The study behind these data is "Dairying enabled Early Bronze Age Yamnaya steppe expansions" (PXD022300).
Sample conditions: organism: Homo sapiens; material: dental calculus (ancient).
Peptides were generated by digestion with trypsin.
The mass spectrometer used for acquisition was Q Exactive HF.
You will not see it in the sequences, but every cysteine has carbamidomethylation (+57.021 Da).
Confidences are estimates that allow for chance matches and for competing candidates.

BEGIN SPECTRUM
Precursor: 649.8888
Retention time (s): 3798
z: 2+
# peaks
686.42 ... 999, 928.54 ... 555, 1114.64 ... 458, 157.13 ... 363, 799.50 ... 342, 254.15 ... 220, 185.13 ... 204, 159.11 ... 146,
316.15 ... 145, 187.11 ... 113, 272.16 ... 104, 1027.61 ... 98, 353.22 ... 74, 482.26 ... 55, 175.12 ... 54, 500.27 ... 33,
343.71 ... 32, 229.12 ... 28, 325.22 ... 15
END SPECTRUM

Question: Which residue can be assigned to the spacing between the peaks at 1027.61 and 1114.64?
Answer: Gap 87.03: serine (S), residue mass 87.03.

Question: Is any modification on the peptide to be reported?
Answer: None to report.

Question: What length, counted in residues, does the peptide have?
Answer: It contains 12 residues.

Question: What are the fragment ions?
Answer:
- 175.12: y1
- 686.42: y6
- 343.71: y6++
- 799.50: y7
- 928.54: y8
- 1027.61: y9
- 1114.64: y10
- 185.13: b2
- 272.16: b3
- 500.27: b5
- 254.15: b3-H2O
- 353.22: b4-H2O
- 482.26: b5-H2O
- 157.13: a2
- 159.11: SV-CO internal
- 187.11: SV internal
- 229.12: VE internal
- 316.15: SVE internal

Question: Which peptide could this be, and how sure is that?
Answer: AISVELPTTLVR
Confidence: near certain, 99%
Next best: none

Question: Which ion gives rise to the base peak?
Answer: m/z 686.42 represents y6, namely the last 6 residues (PTTLVR), charge 1+.